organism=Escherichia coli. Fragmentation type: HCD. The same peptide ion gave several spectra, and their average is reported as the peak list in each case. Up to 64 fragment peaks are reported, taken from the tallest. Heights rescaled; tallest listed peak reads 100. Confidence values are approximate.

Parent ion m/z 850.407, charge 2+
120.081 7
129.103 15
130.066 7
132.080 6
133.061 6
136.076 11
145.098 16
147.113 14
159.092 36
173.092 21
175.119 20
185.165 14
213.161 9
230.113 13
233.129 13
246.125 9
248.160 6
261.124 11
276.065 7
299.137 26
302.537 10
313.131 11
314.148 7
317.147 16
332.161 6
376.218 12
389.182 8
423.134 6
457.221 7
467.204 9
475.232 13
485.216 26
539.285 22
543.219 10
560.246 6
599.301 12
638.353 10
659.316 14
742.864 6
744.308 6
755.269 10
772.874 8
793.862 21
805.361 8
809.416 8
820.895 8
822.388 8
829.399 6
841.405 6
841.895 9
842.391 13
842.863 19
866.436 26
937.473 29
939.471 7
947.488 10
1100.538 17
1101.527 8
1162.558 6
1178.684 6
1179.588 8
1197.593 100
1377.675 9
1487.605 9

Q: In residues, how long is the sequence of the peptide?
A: Its length is 17 residues.

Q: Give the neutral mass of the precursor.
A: 1698.799 Da, which is the difference m/z − 1.00728 multiplied by 2.

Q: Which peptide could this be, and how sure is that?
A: TAGSWPYAGGNVYGATK
Probability: 0.99

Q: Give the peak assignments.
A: 129.103 -> y1-H2O; 136.076 -> imm Y; 145.098 -> a2; 147.113 -> y1; 159.092 -> imm W; 173.092 -> b2; 230.113 -> b3; 233.129 -> internal PY-CO; 248.160 -> y2; 261.124 -> internal PY; 299.137 -> b4-H2O; 317.147 -> b4; 332.161 -> internal PYA; 376.218 -> y4; 389.182 -> internal PYAG; 485.216 -> b5-H2O; 539.285 -> y5; 560.246 -> internal PYAGGN; 599.301 -> y12^2+; 638.353 -> y6; 809.416 -> y8; 841.405 -> prec-H2O^2+; 841.895 -> prec-NH3^2+; 842.391 -> prec-NH3^2+ isotope; 866.436 -> y9; 937.473 -> y10; 1100.538 -> y11; 1101.527 -> y11 isotope; 1179.588 -> y12-H2O; 1197.593 -> y12

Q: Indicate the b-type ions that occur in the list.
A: b2, b3 and b4.